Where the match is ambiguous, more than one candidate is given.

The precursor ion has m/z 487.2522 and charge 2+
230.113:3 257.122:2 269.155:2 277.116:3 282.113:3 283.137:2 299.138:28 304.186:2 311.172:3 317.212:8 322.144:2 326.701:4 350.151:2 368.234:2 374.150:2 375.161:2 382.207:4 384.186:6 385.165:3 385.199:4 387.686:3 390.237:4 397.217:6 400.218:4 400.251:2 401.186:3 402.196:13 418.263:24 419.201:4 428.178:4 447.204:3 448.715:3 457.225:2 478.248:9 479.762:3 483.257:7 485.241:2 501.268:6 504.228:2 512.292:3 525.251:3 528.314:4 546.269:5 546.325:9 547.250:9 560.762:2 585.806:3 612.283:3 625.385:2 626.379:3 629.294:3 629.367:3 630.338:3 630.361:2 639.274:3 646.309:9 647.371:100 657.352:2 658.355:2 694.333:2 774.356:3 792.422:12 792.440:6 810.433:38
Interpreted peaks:
317.21 → y3 +AVK
418.26 → y4 +T
546.33 → y5 +Q
647.37 → y6 +T
810.43 → y7 +Y
428.18 → b3 +YYT
400.25 → y4-H2O
528.31 → y5-H2O
629.37 → y6-H2O
630.34 → y6-NH3
792.42 → y7-H2O
639.27 → b5-H2O
299.14 → a2
478.25 → precursor-H2O++
230.11 → internal TQ
400.22 → internal QTAV
402.20 → internal TQTA
Putative IDs:
#1 YYTQTAVK: confident, 99%
Calculated monoisotopic mass: 972.4916 Da | Mass error: -1.8 ppm | Cleavages seen: 5 of 7 | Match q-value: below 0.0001 | Protein match: DUF3570 domain-containing protein (SAMN05444388_12510, A0A1M5W928) | Residues: 310-317 | Measured neutral mass: 972.490 Da

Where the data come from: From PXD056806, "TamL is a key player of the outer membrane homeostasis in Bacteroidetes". Species sampled: Flavobacterium johnsoniae. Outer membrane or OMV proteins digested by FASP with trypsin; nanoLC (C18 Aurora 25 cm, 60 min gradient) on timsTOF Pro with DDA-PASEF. Protease: trypsin. These spectra were measured on timsTOF Pro.